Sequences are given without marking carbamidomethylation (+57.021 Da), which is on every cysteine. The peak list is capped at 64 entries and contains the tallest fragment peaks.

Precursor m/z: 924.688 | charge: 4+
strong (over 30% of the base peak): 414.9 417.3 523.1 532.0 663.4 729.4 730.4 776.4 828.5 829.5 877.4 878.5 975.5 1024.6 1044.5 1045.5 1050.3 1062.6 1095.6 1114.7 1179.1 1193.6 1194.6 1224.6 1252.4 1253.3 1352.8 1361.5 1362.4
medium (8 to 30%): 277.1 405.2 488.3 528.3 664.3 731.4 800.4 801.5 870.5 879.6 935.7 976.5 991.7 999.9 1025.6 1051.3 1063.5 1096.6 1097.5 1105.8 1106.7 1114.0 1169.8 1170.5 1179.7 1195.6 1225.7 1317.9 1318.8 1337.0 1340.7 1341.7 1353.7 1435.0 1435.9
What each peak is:
- y3, 417.3
- y5, 663.4
- y6, 776.4
- y7, 877.4
- y8, 1024.6
- y9, 1095.6
- y10, 1224.6
- y11, 1352.8
- y15^2, 935.7
- y16^2, 999.9
- y17^2, 1050.3
- y18^2, 1114.0
- y20^2, 1252.4
- y21^2, 1317.9
- y22^2, 1361.5
- y23^2, 1435.0
- b6, 528.3
- b8, 729.4
- b9, 828.5
- b9^2, 414.9
- b10, 975.5
- b10^2, 488.3
- b11, 1062.6
- b11^2, 532.0
- b12, 1193.6
- b13, 1340.7
- b24^2, 1337.0
- y19-18^2, 1169.8
- b11-18, 1044.5
- a9, 800.4
- y5+i, 664.3
- b8+i, 730.4
- b9+i, 829.5
- b10+i, 976.5
- y8+i, 1025.6
- b11-18+i, 1045.5
- b11+i, 1063.5
- y9+i, 1096.6
- b12+i, 1194.6
- y10+i, 1225.7
- b13+i, 1341.7
- y11+i, 1353.7
Peptide call: RAGGAN[+0.9840]SNVFSMFEQTQIQEFKEAFTIMDQNR (medium, 70%); or RAGGANSN[+0.9840]VFSMFEQTQIQEFKEAFTIMDQNR (very low, 20%)
Source protein: Myosin regulatory light chain 2, ventricular/cardiac muscle isoform (MYL2, P10916); Protein positions: 9-40; Species: Homo sapiens

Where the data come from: Sample source (organism): Homo sapiens. Recorded for this sample: material: skeletal muscle biopsy; clinical group: healthy (no neuromuscular disorder); extract: whole tissue protein lysate, tryptic digest. Cleavage enzyme: trypsin. Recorded with HCD fragmentation (instrument: Orbitrap Fusion Lumos). Low-resolution MS/MS; allow 0.5 m/z on fragment masses.